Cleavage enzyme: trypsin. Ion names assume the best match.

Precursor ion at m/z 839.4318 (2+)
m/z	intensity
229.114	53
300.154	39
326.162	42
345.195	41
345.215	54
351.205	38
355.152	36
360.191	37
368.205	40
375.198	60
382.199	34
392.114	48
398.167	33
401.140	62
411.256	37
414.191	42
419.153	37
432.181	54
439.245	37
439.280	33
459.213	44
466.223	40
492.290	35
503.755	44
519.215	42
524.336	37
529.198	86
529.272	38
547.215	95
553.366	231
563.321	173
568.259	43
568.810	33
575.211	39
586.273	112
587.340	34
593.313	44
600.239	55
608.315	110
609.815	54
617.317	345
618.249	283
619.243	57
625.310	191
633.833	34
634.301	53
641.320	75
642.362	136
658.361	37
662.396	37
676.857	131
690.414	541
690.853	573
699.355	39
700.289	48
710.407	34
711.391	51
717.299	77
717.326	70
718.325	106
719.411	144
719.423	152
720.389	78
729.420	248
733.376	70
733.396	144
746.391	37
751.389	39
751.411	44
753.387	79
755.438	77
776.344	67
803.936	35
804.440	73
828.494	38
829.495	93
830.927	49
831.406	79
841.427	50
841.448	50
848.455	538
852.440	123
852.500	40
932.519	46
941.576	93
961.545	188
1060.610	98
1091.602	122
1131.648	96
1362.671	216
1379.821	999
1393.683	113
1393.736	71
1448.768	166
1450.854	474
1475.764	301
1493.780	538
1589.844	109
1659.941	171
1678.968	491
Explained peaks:
401.14 b_4-H2O+
419.15 b_4+
492.29 y_4+
529.20 b_5-H2O+
547.22 b_5+
563.32 y_5+
600.24 b_6-H2O+
618.25 b_6+
662.40 y_6+
700.29 b_7-NH3+
717.33 b_7+
719.42 y_7+
746.39 y_14++
830.93 p-NH3++
848.46 y_8+
961.55 y_9+
1060.61 y_10+
1131.65 y_11+
Call: ADMTQAVLEGVAFGLR (confident, 99%)
Elemental formula: C73H120N20O23S
Theoretical neutral mass: 1676.8556 Da
Error: -3.9 ppm
Intensity explained: 18%
Bonds covered: 10 of 15
Precursor neutral mass: 1676.849 Da
Order not fixed by the main ion series: A1-D2, M3-T4, F13-R16